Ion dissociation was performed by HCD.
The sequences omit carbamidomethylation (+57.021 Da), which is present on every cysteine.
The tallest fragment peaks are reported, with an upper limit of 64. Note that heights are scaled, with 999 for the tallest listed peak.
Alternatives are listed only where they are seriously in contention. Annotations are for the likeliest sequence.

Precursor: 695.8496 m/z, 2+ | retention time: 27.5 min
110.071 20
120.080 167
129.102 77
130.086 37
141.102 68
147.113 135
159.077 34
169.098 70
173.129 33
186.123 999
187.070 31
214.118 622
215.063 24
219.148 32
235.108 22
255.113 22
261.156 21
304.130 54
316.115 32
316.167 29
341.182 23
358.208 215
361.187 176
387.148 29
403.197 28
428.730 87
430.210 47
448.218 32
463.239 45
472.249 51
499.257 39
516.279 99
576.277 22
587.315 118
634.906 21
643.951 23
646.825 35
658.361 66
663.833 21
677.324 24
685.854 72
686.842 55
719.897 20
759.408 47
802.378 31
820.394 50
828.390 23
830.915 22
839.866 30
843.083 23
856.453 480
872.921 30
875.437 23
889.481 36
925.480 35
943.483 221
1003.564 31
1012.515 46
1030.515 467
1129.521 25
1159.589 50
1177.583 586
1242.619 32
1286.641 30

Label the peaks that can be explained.
  147.113 y1 +K
  261.156 y2 +N
  358.208 y3 +P
  516.279 y5 +GT
  587.315 y6 +A
  856.453 y9 +PTA
  428.730 y9^2+
  943.483 y10 +S
  472.249 y10^2+
  1030.515 y11 +S
  1177.583 y12 +F
  214.118 b2 +NV
  361.187 b3 +F
  448.218 b4 +S
  129.102 y1-18
  130.086 y1-17
  341.182 y3-17
  925.480 y10-18
  463.239 y10-18^2+
  1012.515 y11-18
  430.210 b4-18
  186.123 a2
  686.842 precursor-18^2+
  159.077 int(GT)
  235.108 int(FS)
  120.080 immonium F

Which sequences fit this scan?
NVFSSPTAAGTPNK
Conf.: high, 99%